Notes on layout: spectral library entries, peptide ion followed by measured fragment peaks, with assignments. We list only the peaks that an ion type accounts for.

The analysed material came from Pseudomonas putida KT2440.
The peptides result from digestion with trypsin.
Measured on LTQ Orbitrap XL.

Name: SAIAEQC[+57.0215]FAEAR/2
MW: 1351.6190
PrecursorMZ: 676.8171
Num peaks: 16
131.082 13 a2
157.134 3 internal-AI-CO
159.076 27 b2
175.119 17 y1
185.128 8 internal-AI
201.086 3 internal-AE
246.156 30 y2
272.160 59 b3
343.195 12 b4
375.199 4 y3
446.236 14 y4
593.306 18 y5
753.332 42 y6
881.390 55 y7
1010.434 56 y8
1081.468 100 y9
Chance of being right: 85%
Close rivals: SALAEQC[+57.0215]FAEAR (15%)

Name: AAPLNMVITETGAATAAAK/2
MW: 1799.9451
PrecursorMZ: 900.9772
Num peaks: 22
183.149 15 internal-PL-CO
211.144 12 internal-PL
240.133 16 b3
325.186 57 internal-PLN
450.234 9 b5-NH3
456.225 36 internal-PLNM
461.270 7 y5
555.296 32 internal-PLNMV
581.271 3 b6-NH3
598.297 11 b6
660.363 18 y8
668.375 7 internal-PLNMVI
680.346 6 b7-NH3
697.369 3 b7
761.414 22 y9
829.942 13 y17^2
890.457 19 y10
991.503 78 y11
1104.588 100 y12
1203.654 48 y13
1334.703 21 y14
1448.744 22 y15
Chance of being right: 99%